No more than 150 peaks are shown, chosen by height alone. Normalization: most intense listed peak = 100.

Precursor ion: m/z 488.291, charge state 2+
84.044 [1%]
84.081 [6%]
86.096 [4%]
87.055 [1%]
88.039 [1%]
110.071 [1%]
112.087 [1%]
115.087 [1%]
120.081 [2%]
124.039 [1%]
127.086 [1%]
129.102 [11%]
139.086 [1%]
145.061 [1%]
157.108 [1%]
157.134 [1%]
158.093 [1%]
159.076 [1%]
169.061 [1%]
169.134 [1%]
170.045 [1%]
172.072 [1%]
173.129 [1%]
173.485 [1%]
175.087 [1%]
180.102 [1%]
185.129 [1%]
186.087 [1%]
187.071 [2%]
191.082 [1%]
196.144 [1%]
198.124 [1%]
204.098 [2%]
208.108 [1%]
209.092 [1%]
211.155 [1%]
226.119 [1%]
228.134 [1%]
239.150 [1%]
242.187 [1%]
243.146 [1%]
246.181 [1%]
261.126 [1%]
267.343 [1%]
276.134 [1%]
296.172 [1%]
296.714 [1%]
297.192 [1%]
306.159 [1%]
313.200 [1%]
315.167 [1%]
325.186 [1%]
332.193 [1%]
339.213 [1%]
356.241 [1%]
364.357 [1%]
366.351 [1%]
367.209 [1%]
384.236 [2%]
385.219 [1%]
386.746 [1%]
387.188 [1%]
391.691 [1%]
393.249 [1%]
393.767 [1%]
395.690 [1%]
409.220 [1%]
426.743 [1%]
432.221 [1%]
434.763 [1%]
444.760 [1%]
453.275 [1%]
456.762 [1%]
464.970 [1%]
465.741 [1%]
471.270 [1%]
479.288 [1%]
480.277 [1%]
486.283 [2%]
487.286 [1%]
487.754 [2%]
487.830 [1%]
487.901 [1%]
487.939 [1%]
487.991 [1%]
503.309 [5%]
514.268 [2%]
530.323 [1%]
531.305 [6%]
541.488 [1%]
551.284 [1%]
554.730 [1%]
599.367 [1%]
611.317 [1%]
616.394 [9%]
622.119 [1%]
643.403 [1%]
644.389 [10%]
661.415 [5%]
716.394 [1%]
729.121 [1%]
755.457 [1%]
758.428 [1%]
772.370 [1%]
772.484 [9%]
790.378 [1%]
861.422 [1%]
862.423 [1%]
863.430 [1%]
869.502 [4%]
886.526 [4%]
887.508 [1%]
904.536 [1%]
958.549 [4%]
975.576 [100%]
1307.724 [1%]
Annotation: y2+ +NA = 204.098, y3+ +K = 332.193, b3+ +RVG = 313.200, b4+ +A = 384.236, b5+ +F = 531.305, b6+ +L = 644.389, b7+ +K = 772.484, b7++ = 386.746, b8+ +N = 886.526, y2-H2O+ = 186.087, y2-NH3+ = 187.071, y3-NH3+ = 315.167, b2-NH3+ = 239.150, b3-NH3+ = 296.172, b4-NH3+ = 367.209, b7-NH3+ = 755.457, b8-NH3+ = 869.502, b8-H2O++ = 434.763, a4+ = 356.241, a5+ = 503.309, a6+ = 616.394, prec-H2O++ = 479.288, prec+ = 975.576, int. VGA = 228.134, int. GAF = 276.134, imm. K-NH3 = 84.081, imm. L/I = 86.096, imm. N = 87.055, imm. R-NH3 = 112.087, imm. F = 120.081
Proposed sequence: RVGAFLKNA
Match confidence: 0.99
Alternative assignments: none found
Theoretical neutral mass: 974.5661 Da
Share of listed intensity explained: 75%
Bond coverage: 6 of 8
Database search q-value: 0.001
Species: Homo sapiens
Measured neutral mass: 974.567 Da
Residues whose order the peaks leave open: R1-G3

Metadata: Biological source: Homo sapiens. Sample details: run type: fraction series; strain: SK-N-MC expressing HLA-A*02:01; material: cells; health: Ewing sarcoma; treatment: untreated; extract: HLA class I peptides (bb7.2 immunoprecipitation); fraction: 7. Digestion enzyme: none used. Mass spectrometer: Orbitrap Fusion.